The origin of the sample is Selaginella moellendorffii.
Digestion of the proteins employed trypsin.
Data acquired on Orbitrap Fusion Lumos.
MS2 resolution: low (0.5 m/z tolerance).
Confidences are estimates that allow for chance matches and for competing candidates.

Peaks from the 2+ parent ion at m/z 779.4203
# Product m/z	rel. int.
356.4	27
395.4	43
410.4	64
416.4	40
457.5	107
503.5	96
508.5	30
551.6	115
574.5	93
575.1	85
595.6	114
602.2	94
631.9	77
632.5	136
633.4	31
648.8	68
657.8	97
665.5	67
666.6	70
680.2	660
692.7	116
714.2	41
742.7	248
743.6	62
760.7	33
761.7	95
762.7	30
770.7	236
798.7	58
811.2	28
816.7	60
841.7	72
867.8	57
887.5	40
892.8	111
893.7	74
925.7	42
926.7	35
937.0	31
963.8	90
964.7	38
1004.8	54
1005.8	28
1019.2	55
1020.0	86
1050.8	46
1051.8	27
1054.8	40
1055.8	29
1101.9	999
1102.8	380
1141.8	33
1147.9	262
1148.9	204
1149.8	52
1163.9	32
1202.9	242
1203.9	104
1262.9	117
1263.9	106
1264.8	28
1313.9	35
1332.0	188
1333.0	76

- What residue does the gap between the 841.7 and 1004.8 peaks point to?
  Observed 163.1, residue mass 163.1, matched to tyrosine (Y).

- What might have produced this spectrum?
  {"LLETPYVFSLGYR": "99%"}

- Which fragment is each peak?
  {"y3+": 395.4, "y4+": 508.5, "y5+": 595.6, "y6+": 742.7, "y7+": 841.7, "y8+": 1004.8, "y9+": 1101.9, "y9++": 551.6, "y10+": 1202.9, "y10++": 602.2, "y11+": 1332.0, "y11++": 666.6, "b3+": 356.4, "b4+": 457.5, "b7+": 816.7, "b8+": 963.8, "b9+": 1050.8, "b10+": 1163.9, "y11-H2O+": 1313.9, "y11-H2O++": 657.8, "b7-H2O+": 798.7, "precursor-H2O++": 770.7, "y6+ M+1": 743.6, "b8+ M+1": 964.7, "y8+ M+1": 1005.8, "b9+ M+1": 1051.8, "y9+ M+1": 1102.8, "y10+ M+1": 1203.9, "y11+ M+1": 1333.0}

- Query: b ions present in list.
  b3, b4, b7, b8, b9 and b10.

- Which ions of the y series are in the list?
  y3, y4, y5, y6, y7, y8, y9, y10 and y11.

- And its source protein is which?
  AttH domain-containing protein (SELMODRAFT_437910, D8QRV9), residues 287 to 299; it is shared, with other genes numbering 1.

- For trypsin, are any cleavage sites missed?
  No site was missed.